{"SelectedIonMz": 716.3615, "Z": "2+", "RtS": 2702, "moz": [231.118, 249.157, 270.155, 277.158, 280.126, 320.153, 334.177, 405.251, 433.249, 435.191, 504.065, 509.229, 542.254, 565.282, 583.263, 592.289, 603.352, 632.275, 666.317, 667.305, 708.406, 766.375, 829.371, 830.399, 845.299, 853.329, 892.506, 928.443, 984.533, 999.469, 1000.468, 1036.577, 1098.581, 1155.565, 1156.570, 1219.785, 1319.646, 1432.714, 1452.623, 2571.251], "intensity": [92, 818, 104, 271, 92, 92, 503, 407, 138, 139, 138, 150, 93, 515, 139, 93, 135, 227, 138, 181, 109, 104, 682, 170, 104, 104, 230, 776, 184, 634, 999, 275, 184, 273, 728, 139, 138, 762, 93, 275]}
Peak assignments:
a2 249.157
b2 277.158
b3 334.177
a4 405.251
b4 433.249
b6 603.352
y6 666.317
y7 829.371
y8 928.443
y9 999.469
y11 1155.565
Match: IYGVAVYTGMETK
Confidence: 0.99
Other possibilities: none
Modifications: none
Formula: C65H102N14O20S
Theoretical neutral mass: 1430.7116 Da
Matched intensity: 42%
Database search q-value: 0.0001
Protein match: Phospholipid-transporting ATPase 11C (Atp11c, Q9QZW0)
Species: Mus musculus

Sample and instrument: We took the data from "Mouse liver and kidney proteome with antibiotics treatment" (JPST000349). Organism: Mus musculus. Sample details: material: liver. The enzyme used for digestion was trypsin. The data come from TripleTOF 5600.